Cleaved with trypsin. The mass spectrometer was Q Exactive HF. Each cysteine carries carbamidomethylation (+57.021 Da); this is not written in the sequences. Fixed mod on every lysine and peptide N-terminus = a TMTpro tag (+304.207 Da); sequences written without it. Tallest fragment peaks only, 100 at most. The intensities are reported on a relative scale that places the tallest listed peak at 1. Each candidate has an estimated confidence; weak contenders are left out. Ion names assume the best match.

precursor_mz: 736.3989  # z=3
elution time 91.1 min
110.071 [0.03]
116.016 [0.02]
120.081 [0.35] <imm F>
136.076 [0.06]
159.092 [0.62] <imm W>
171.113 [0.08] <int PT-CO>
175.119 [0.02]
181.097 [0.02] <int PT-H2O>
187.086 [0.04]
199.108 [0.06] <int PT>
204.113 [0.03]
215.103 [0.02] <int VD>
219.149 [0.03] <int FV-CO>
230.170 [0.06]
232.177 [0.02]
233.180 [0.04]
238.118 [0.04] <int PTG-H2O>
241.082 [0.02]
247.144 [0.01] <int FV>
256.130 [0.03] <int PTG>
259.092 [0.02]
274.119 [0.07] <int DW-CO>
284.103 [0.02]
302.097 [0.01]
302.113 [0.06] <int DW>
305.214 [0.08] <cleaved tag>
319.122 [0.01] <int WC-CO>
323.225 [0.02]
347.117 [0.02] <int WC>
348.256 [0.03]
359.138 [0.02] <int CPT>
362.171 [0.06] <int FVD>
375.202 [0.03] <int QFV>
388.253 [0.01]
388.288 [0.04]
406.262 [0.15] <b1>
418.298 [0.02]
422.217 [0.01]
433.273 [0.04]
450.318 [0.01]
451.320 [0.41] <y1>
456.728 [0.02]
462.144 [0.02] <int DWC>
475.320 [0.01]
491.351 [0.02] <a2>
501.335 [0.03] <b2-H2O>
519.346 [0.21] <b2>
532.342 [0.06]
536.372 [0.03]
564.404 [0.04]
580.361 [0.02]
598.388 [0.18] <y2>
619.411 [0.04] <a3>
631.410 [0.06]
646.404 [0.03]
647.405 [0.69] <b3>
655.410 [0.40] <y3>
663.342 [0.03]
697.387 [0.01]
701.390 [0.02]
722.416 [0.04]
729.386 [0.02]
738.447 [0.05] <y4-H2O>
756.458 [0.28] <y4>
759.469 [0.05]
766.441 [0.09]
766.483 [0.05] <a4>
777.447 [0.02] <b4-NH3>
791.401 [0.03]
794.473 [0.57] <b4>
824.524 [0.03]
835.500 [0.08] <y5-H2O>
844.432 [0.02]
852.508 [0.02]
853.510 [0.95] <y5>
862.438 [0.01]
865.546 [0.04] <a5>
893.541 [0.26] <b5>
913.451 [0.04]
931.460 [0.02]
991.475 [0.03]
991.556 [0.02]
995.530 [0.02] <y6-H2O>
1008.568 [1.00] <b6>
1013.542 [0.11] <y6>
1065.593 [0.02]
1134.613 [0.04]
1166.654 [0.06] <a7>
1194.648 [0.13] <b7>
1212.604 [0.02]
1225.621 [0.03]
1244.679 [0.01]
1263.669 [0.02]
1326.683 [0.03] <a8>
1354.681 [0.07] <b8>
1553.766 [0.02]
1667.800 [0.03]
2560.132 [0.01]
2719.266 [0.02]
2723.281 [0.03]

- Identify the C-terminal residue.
  Lysine [K].

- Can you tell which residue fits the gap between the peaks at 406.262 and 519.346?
  Peak-to-peak difference 113.084; matches leucine or isoleucine (L/I), residue mass 113.084.

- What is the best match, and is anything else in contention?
  TIQFVDWCPTGFK (firm, 99%)

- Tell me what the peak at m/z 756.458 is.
  For m/z 756.458, the assignment is y4: the last 4 residues (TGFK), charge 1+.

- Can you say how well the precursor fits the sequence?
  The theoretical value, m/z 736.3987, yields a relative error of +0.3 ppm.

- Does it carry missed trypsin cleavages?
  Count: 0.

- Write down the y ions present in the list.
  y1, y2, y3, y4, y5 and y6.